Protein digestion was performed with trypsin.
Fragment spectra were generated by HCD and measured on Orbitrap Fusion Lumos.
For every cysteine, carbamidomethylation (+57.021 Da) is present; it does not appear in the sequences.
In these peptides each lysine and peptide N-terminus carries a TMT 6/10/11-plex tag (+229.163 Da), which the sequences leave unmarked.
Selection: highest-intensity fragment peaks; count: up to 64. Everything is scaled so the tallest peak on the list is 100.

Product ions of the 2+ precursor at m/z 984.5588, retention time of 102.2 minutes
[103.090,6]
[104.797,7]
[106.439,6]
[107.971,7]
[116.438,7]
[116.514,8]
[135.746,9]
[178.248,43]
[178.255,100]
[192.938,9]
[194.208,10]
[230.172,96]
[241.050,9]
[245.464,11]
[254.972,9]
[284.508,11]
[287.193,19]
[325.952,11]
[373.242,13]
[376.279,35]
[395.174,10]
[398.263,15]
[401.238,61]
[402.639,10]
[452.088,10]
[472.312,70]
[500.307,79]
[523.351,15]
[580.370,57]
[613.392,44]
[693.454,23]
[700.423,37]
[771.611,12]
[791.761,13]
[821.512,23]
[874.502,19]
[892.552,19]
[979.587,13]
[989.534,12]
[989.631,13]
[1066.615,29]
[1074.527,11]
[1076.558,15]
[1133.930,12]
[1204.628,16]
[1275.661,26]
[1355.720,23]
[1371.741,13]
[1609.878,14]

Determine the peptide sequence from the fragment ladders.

With a charge of 2+, the precursor at m/z 984.5588 amounts to 1967.103 Da as a neutral molecule.

The y ions, taken from the C-terminus, build up from water plus a proton (19.018):
y1 376.279: +357.261 = K(+229.16)
y2 523.351: +147.072 = F
y3 580.370: +57.019 = G
y4 693.454: +113.084 = L/I
y 821.512: +128.058 = a gap that could be Q, or A + G
y 892.552: +71.040 = A
y 979.587: +87.035 = S
y 1066.615: +87.028 = S
y 1355.720: +289.105 = a gap (residues unknown)
Intact peptide (MH+) less the final y ion: 612.39 = a gap (residues unknown)

b series | from N-terminus | start H+ (1.007):
b1 287.193: +286.186 = G with the terminal +229.16
b2 401.238: +114.045 = N
b3 500.307: +99.069 = V
b4 613.392: +113.085 = L/I
b5 700.423: +87.031 = S
b 989.534: +289.111 = a gap (residues unknown)
b 1076.558: +87.024 = S
b 1204.628: +128.070 = a gap that could be Q, or A + G
b 1275.661: +71.033 = A

Between the cleavages of b 700.423 and y 1066.615, by the precursor mass: 202.08 = a gap that could be A + M, or T + T
Between the cleavages of b 1204.628 and y 821.512, by the precursor mass: 57.02 = G

What the steps support is GNVLS[gap 202.08]SSAGALGFK; they leave the rest open. Leu and Ile weigh the same, so both are written L.

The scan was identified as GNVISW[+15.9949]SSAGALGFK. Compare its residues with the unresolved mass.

W[+15.9949] accounts for the 202.08 gap (calc. 202.074).
Peptide mass: 1967.088 Da (calculated).

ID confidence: probable
Annotated peaks: 230.17 = cleaved tag, 287.19 = b1, 373.24 = a2, 376.28 = y1, 401.24 = b2, 472.31 = a3, 500.31 = b3, 523.35 = y2, 580.37 = y3, 613.39 = b4, 693.45 = y4, 700.42 = b5, 821.51 = y6, 892.55 = y7, 979.59 = y8, 989.53 = b7, 1066.62 = y9, 1076.56 = b8, 1204.63 = b10, 1275.66 = b11, 1355.72 = y11